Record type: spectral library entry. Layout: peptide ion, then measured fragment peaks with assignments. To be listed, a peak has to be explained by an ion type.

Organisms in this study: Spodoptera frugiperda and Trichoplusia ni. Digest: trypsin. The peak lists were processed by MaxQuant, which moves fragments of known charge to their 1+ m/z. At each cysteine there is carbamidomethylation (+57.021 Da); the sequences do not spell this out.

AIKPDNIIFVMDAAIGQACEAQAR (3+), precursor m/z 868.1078
BEGIN PEAKS
120.081 : 338 [F immonium]
157.134 : 72 [a2]
175.119 : 190 [y1]
197.129 : 64 [b4-NH3^2]
213.087 : 83 [internal PD]
219.149 : 88 [internal FV-CO]
246.156 : 76 [y2]
247.144 : 66 [internal FV]
318.111 : 56 [internal MDA]
327.132 : 82 [internal PDN]
374.211 : 64 [y3]
440.216 : 104 [internal PDNI]
445.253 : 174 [y4]
553.298 : 70 [internal PDNII]
574.294 : 122 [y5]
734.323 : 290 [y6]
752.428 : 107 [b7]
805.360 : 281 [y7]
865.518 : 143 [b8]
933.421 : 178 [y8]
973.421 : 69 [y9-NH3]
990.442 : 1000 [y9]
1012.582 : 223 [b9]
1103.528 : 279 [y10]
1111.660 : 63 [b10]
1174.564 : 147 [y11]
END PEAKS
Confidence in the match: confident